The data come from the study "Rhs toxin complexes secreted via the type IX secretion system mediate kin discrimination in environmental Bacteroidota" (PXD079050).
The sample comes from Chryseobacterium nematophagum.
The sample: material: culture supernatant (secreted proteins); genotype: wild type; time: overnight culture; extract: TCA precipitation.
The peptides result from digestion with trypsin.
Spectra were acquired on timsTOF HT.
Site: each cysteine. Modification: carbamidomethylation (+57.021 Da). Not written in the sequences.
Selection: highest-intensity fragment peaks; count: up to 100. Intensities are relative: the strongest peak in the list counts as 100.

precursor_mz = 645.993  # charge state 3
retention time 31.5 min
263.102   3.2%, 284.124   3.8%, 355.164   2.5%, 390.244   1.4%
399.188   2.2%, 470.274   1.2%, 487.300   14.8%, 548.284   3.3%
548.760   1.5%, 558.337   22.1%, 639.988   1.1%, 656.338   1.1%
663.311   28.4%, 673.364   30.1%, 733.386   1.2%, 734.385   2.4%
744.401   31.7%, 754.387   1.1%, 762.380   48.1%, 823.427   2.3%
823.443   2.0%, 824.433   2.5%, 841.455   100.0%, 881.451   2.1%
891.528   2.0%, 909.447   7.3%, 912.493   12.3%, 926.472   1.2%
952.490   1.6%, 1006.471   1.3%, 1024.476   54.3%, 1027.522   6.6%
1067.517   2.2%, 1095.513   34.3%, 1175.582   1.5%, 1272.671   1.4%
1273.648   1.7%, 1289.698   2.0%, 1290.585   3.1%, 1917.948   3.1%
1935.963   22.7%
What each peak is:
- y3 +SKR, 390.244
- y4 +P, 487.300
- y5 +A, 558.337
- y6 +D, 673.364
- y7 +A, 744.401
- y8 +P, 841.455
- y9 +A, 912.493
- y10 +N(+0.98), 1027.522
- y12 +VF, 1273.648
- b4, 548.284
- b5 +N(+0.98), 663.311
- b6 +V, 762.380
- b7 +F, 909.447
- b8 +N(+0.98), 1024.476
- b9 +A, 1095.513
- y4-17, 470.274
- y6-17, 656.338
- y8-18, 823.443
- y8-17, 824.433
- b8-18, 1006.471
- a6, 734.385
- a7, 881.451
- a9, 1067.517
- precursor-18^3, 639.988
- precursor, 1935.963
- internal-FN(+0.98), 263.102
- internal-N(+0.98)AP, 284.124
- internal-N(+0.98)APA, 355.164
Ranking: {"VRYEN(+0.98)VFN(+0.98)APADAPSKR": "firm"}
PTMs: deamidation on N5 and deamidation on N8 | Molecular formula: C85H130N24O28 | Theoretical neutral mass: 1934.9486 Da | Explained intensity: 95% | Bonds covered: 11 of 16 | From protein: DUF4377 domain-containing protein (D1632_17330, A0A3M7L5R5) | Organism: Chryseobacterium nematophagum | Precursor neutral mass: 1934.957 Da